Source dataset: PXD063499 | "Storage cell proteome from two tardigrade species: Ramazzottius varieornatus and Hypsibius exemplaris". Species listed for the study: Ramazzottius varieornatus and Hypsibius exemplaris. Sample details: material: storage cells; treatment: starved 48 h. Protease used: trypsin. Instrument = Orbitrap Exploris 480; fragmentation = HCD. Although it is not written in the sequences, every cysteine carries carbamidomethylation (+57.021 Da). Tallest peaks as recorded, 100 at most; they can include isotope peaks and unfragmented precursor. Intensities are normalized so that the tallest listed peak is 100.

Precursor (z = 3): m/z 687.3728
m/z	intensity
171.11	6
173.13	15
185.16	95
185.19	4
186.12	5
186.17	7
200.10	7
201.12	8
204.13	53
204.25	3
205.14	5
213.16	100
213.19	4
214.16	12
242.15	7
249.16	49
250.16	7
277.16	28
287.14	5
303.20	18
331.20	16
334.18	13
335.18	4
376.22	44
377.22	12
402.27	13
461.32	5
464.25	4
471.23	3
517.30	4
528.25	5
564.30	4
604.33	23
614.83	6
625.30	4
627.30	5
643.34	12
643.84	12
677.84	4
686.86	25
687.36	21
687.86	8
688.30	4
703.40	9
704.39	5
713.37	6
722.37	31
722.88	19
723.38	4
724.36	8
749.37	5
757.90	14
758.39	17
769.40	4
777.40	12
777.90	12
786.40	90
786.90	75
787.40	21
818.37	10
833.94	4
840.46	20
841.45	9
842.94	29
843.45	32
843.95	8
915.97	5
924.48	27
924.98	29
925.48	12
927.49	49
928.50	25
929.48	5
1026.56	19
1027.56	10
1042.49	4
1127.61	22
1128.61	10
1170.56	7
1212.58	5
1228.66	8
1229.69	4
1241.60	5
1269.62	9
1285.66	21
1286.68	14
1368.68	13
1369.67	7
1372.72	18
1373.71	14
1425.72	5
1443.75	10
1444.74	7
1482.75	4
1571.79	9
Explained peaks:
- 204.13: y2 +GK
- 303.20: y3 +V
- 402.27: y4 +V
- 517.30: y5 +D
- 604.33: y6 +S
- 703.40: y7 +V
- 840.46: y8 +H
- 927.49: y9 +S
- 464.25: y9^2+
- 1026.56: y10 +V
- 1127.61: y11 +T
- 564.30: y11^2+
- 1228.66: y12 +T
- 614.83: y12^2+
- 1285.66: y13 +G
- 643.34: y13^2+
- 1372.72: y14 +S
- 1443.75: y15 +A
- 722.37: y15^2+
- 757.90: y16^2+ +A
- 1571.79: y17 +G
- 786.40: y17^2+
- 842.94: y18^2+ +L
- 924.48: y19^2+ +Y
- 213.16: b2 +VL
- 376.22: b3 +Y
- 186.12: y2-H2O
- 677.84: y14-H2O^2+
- 1425.72: y15-H2O
- 713.37: y15-H2O^2+
- 777.40: y17-H2O^2+
- 833.94: y18-H2O^2+
- 915.97: y19-NH3^2+
- 185.16: a2
- 171.11: int(LG)
- 173.13: int(TV-CO)
- 200.10: int(GAA)
- 201.12: int(TV)
- 242.15: int(LGA)
- 249.16: int(LY-CO)
- 277.16: int(LY)
- 287.14: int(GAAS)
- 334.18: int(YLG)
- 186.17: a2 iso1
- 205.14: y2 iso1
- 214.16: b2 iso1
- 250.16: int(LY-CO) iso1
- 335.18: int(YLG) iso1
- 377.22: b3 iso1
- 643.84: y13^2+ iso1
- 722.88: y15^2+ iso1
- 723.38: y15^2+ iso2
- 758.39: y16^2+ iso1
- 777.90: y17-H2O^2+ iso1
- 786.90: y17^2+ iso1
- 787.40: y17^2+ iso2
- 843.45: y18^2+ iso1
- 843.95: y18^2+ iso2
- 924.98: y19^2+ iso1
- 925.48: y19^2+ iso2
- 928.50: y9 iso1
- 1027.56: y10 iso1
- 1128.61: y11 iso1
- 1373.71: y14 iso1
- 1444.74: y15 iso1
First choice: VLYLGAASGTTVSHVSDVVGK
Assignment confidence: 0.99
Other possibilities: none
Chemical formula: C91H150N24O30
Error: +0.8 ppm
Bonds covered: 18 of 20
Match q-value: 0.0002
Organism: Ramazzottius varieornatus
Order not fixed by the main ion series: V1-L2, G20-K21